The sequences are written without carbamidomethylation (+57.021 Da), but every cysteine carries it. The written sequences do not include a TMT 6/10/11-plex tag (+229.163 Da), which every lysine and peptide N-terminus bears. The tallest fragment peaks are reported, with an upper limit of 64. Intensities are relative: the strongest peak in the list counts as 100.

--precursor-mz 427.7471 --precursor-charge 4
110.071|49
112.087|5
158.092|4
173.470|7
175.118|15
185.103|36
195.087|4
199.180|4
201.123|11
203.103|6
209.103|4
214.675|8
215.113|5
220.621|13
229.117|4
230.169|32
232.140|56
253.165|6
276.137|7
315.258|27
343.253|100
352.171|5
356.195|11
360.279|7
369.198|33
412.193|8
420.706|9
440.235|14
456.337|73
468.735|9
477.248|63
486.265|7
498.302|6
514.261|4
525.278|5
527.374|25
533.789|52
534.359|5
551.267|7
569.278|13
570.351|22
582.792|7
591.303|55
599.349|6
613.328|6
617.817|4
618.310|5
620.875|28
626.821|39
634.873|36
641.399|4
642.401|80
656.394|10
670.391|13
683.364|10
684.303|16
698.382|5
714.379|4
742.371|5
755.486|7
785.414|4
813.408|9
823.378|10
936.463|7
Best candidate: LIADILRDEAHGR, confident
Modifications: only the fixed ones | Monoisotopic mass: 1706.9631 Da | Matched intensity: 89% | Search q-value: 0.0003 | Protein: ATP-dependent 6-phosphofructokinase (CTHT_0014530, G0S1R4) | Protein positions: 797-809 | Residues the ladder does not order: none
Ions assigned: 110.071 = immonium H; 112.087 = immonium R-NH3; 158.092 = y1-NH3; 175.118 = y1; 185.103 = y3²⁺; 195.087 = int(HG); 201.123 = int(DI-CO); 209.103 = int(AH); 215.113 = y2-NH3; 220.621 = y4²⁺; 229.117 = int(DI); 230.169 = intact tag; 232.140 = y2; 276.137 = y5-H2O²⁺; 315.258 = a1; 343.253 = b1; 352.171 = y3-NH3; 356.195 = y9³⁺; 369.198 = y3; 412.193 = y7-NH3²⁺; 420.706 = y7²⁺; 440.235 = y4; 456.337 = b2; 468.735 = y8-NH3²⁺; 477.248 = y8²⁺; 498.302 = int(DILR); 514.261 = int(LRDE); 525.278 = y9-NH3²⁺; 527.374 = b3; 533.789 = y9²⁺; 551.267 = y5-H2O; 569.278 = y5; 570.351 = b8²⁺; 582.792 = y10-NH3²⁺; 591.303 = y10²⁺; 617.817 = y11-H2O²⁺; 618.310 = y11-NH3²⁺; 626.821 = y11²⁺; 634.873 = b9²⁺; 642.401 = b4; 670.391 = b10²⁺; 683.364 = y12²⁺; 684.303 = y6; 755.486 = b5; 823.378 = y7-NH3; 936.463 = y8-NH3

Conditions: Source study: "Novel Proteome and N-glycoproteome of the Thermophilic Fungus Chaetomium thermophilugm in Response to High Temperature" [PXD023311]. Derived from Thermochaetoides thermophila. Sample conditions: strain: CGMCC 3.17990; material: mycelium; medium: CCM medium; time: 3 days growth; temperature: 30, 50 and 55 °C mixed in one TMT set; fraction: 8. Enzymatic digestion was performed using trypsin. Spectra from Q Exactive Plus, fragmentation method HCD.